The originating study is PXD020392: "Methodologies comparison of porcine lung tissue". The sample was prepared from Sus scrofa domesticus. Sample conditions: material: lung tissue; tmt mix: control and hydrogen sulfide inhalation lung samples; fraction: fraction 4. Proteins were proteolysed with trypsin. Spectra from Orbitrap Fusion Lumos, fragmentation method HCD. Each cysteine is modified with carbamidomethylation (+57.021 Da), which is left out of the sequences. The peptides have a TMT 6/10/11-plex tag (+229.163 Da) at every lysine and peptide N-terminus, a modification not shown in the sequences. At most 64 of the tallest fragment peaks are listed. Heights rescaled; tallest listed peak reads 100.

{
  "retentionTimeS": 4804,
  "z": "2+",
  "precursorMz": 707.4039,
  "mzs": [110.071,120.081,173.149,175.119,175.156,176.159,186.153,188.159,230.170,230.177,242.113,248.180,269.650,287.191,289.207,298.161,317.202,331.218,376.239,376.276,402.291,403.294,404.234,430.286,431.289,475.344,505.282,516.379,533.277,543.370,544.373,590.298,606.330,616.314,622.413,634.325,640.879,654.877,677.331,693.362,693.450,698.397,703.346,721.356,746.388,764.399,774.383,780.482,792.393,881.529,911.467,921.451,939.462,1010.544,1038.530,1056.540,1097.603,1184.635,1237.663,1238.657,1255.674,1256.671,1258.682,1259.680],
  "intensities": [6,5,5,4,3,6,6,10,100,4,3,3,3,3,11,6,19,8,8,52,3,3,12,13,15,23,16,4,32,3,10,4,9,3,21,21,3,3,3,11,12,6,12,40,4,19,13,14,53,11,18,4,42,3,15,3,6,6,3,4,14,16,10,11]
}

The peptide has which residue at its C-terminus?
K, lysine.

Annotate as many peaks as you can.
y1 +K at 376.276, y2 +V at 475.344, y3 +F at 622.413, y4 +A at 693.450, y5 +S at 780.482, y6 +T at 881.529, y8 +SE at 1097.603, b1 +S at 317.202, b2 +S at 404.234, b3 +E at 533.277, b4 +T at 634.325, b5 +S at 721.356, b6 +A at 792.393, b7 +F at 939.462, b8 +V at 1038.530, b4-H2O at 616.314, b5-H2O at 703.346, b6-H2O at 774.383, b7-H2O at 921.451, a1 at 289.207, a2 at 376.239, a3 at 505.282, a4 at 606.330, a5 at 693.362, a6 at 764.399, a7 at 911.467, p-H2O++ at 698.397, F immonium at 120.081, whole tag at 230.170

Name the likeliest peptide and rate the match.
SSETSAFVK
Confidence: 99%
Next best: none found

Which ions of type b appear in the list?
b1, b2, b3, b4, b5, b6, b7 and b8.

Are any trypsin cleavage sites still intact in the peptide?
No missed sites.

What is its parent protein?
Carboxypeptidase (A0A8D1DKS5), residues 463 to 471; number of other genes with the same peptide: 10.

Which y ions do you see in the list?
y1, y2, y3, y4, y5, y6 and y8.